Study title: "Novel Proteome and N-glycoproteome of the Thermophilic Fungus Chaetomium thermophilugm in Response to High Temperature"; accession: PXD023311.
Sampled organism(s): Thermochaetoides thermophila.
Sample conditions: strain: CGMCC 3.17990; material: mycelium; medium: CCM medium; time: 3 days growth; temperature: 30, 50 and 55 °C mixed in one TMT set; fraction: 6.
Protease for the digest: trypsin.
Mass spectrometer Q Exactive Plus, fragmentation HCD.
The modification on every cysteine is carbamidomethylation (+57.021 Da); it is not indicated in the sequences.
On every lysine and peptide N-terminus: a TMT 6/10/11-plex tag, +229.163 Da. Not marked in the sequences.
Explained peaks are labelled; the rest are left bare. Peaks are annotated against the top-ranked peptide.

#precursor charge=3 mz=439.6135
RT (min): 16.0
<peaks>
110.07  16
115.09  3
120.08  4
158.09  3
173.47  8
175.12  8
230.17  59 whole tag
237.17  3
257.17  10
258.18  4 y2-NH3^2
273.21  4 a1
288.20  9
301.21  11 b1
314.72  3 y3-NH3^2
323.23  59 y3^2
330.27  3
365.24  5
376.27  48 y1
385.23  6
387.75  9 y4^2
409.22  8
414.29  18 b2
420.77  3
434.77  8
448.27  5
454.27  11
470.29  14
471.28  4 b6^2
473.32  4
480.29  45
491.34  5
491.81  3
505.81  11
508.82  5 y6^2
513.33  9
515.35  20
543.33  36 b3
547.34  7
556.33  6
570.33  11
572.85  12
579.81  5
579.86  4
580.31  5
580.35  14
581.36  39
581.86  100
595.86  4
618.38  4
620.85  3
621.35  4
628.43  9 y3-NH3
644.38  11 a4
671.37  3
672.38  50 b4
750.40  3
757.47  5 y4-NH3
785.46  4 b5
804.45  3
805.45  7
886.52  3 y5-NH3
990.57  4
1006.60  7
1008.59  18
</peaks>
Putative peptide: ALEELRK (0.98)
Calculated monoisotopic mass: 1315.8229 Da
Error: -3.2 ppm
Cleavages seen: 6 of 6
Protein: FAD/NAD(P)-binding domain-containing protein (CTHT_0049480, G0SBA1)
Position in protein: 255-261
Observed mass: 1315.819 Da
Stretches of unproven order: none